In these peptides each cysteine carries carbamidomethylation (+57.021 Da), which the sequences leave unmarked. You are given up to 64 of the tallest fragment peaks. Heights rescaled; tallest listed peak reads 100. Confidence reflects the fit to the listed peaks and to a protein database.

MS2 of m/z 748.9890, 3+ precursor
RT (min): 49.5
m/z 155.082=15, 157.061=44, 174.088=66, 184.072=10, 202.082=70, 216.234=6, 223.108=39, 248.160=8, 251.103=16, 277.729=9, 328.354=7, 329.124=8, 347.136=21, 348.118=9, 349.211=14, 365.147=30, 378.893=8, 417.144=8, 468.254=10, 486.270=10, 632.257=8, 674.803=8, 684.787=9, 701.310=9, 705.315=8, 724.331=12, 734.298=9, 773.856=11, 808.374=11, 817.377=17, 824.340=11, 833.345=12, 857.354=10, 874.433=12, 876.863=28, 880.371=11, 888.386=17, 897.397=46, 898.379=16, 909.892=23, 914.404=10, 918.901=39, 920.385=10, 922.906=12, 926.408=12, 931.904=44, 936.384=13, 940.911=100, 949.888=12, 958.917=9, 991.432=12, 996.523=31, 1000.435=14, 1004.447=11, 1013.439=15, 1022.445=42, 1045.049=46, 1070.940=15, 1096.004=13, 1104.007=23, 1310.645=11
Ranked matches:
1. NSYSCSVVHEGLHNHHTTK, carrying a calcium ion in place of two protons (+37.947 Da) at an undetermined site, probable
Measured neutral mass: 2243.945 Da
Peaks accounted for:
m/z 155.082=15 [n/a], 157.061=44 [n/a], 174.088=66 [a_2], 184.072=10 [b_2-H2O], 202.082=70 [b_2], 216.234=6 [n/a], 223.108=39 [int(SY-CO)], 248.160=8 [y_2], 251.103=16 [int(SY)], 277.729=9 [n/a], 328.354=7 [n/a], 329.124=8 [n/a], 347.136=21 [b_3-H2O], 348.118=9 [b_3-NH3], 349.211=14 [y_3], 365.147=30 [b_3], 378.893=8 [n/a], 417.144=8 [n/a], 468.254=10 [y_4-H2O], 486.270=10 [y_4], 632.257=8 [n/a], 674.803=8 [y_11++], 684.787=9 [n/a], 701.310=9 [n/a], 705.315=8 [n/a], 724.331=12 [y_12++], 734.298=9 [n/a], 773.856=11 [y_13++], 808.374=11 [y_14-H2O++], 817.377=17 [y_14++], 824.340=11 [n/a], 833.345=12 [n/a], 857.354=10 [n/a], 874.433=12 [y_7], 876.863=28 [n/a], 880.371=11 [n/a], 888.386=17 [y_15-H2O++], 897.397=46 [y_15++], 898.379=16 [n/a], 909.892=23 [n/a], 914.404=10 [n/a], 918.901=39 [n/a], 920.385=10 [n/a], 922.906=12 [n/a], 926.408=12 [n/a], 931.904=44 [y_16-H2O++], 936.384=13 [n/a], 940.911=100 [y_16++], 949.888=12 [n/a], 958.917=9 [n/a], 991.432=12 [n/a], 996.523=31 [n/a], 1000.435=14 [n/a], 1004.447=11 [n/a], 1013.439=15 [y_17-H2O++], 1022.445=42 [y_17++], 1045.049=46 [n/a], 1070.940=15 [n/a], 1096.004=13 [n/a], 1104.007=23 [n/a], 1310.645=11 [n/a]

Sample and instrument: Proteins were digested with trypsin. Acquisition details: instrument Q Exactive HF, fragmentation HCD.